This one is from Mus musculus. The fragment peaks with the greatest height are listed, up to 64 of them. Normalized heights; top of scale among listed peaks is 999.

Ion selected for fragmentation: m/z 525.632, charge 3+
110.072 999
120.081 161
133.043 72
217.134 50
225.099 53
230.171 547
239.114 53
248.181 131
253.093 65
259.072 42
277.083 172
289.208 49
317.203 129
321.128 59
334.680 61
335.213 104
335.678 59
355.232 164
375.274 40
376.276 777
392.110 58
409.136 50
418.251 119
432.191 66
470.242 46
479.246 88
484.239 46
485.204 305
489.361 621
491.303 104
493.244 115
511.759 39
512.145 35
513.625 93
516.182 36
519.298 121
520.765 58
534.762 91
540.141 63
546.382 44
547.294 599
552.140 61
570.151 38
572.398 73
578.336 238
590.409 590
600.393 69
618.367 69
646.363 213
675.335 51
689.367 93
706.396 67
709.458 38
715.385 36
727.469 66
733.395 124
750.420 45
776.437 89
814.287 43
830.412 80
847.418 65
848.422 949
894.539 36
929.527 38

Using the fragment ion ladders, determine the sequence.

A precursor at m/z 525.632 with charge 3+ means a neutral mass of 1573.874 Da.

The y ions, taken from the C-terminus, build up from water plus a proton (19.018):
y1 376.276: +357.258 = K(+229.16)
y2 489.361: +113.085 = L/I
y3 590.409: +101.048 = T
y4 727.469: +137.060 = H
y6 929.527: +202.058 = a mass that would fit A + M, or D + S
The whole peptide (MH+) lies 645.35 above the last y ion, matching a gap of unknown composition

b series, reading in from the N-terminus, initial value a proton (1.007):
b1 317.203: +316.196 = S with the terminal +229.16
b2 418.251: +101.048 = T
b3 547.294: +129.043 = E
b4 646.363: +99.069 = V
b5 733.395: +87.032 = S
b6 848.422: +115.027 = perhaps D

These singly charged ions give only part of the sequence: [+229.1629]-STEVS[115.027 Da]HTLK[+229.1629]. L is written for L/I.

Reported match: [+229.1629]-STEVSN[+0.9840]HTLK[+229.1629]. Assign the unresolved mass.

115.027: N[+0.9840], 115.027 by calculation
Its calculated mass is 1573.872 Da, and the precursor gives 1573.874.

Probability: 99%
Matched peaks:
110.07,imm H
225.10,internal N[+0.9840]H-CO
230.17,tag ion
239.11,internal HT
253.09,internal N[+0.9840]H
289.21,a(1)+
317.20,b(1)+
355.23,y(4)-H2O++
376.28,y(1)+
418.25,b(2)+
484.24,b(7)-H2O++
489.36,y(2)+
493.24,b(7)++
519.30,a(3)+
534.76,b(8)-H2O++
547.29,b(3)+
572.40,y(3)-H2O+
590.41,y(3)+
618.37,a(4)+
646.36,b(4)+
709.46,y(4)-H2O+
715.39,b(5)-H2O+
727.47,y(4)+
733.40,b(5)+
830.41,b(6)-H2O+
848.42,b(6)+
929.53,y(6)+